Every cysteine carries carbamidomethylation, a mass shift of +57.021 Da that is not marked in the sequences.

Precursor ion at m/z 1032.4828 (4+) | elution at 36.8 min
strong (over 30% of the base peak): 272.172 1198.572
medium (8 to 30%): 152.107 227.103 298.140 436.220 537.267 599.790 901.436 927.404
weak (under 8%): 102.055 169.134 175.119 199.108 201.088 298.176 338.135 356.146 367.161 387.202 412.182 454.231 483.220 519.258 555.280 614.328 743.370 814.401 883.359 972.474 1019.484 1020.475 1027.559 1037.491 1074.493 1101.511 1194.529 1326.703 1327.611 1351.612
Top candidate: EQK(cr)TPEGQAPEEIIMDQHEEIEAVEPEASAEQVDPR
Confidence: probable
Chemical formula: C174H272N46O68S | Precursor mass error: +1.5 ppm | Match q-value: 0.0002 | Source protein: Protein GrpE (grpE, Q7ABI1) | Position in protein: 5-40 | Observed mass: 4125.902 Da | Residues whose order the peaks leave open: E1-K3, P5-A9, P10-E20, I21-V24, Q32-V33
Fragment annotation: y2+ at 272.172, y11+ at 1198.572, b4-H2O+ at 537.267, PE internal at 227.103, b3-H2O+ at 436.220, y11++ at 599.790, y8+ at 901.436, APE internal at 298.140, y1+ at 175.119, y9+ at 972.474, y6+ at 743.370, TP internal at 199.108, b9+ at 1037.491, b9++ at 519.258, PEGQ internal at 412.182, y7+ at 814.401, b9-H2O+ at 1019.484, PEGQA internal at 483.220, a1+ at 102.055, b3+ at 454.231, y12+ at 1327.611, PEE internal at 356.146, b4+ at 555.280, b9-NH3+ at 1020.475, PEE-H2O internal at 338.135, K(cr)T internal at 298.176, y3+ at 387.202, y5+ at 614.328, EA internal at 201.088, b20++ at 1194.529, y10+ at 1101.511

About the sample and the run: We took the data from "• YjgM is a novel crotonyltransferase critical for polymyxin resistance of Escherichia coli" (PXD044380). The sample analysed here came from Escherichia coli. The sample: material: whole-cell protein; genotype: wild type; extract: crotonyl-lysine peptide enrichment. The protease used was trypsin. Precursors were fragmented using HCD; instrument: Q Exactive.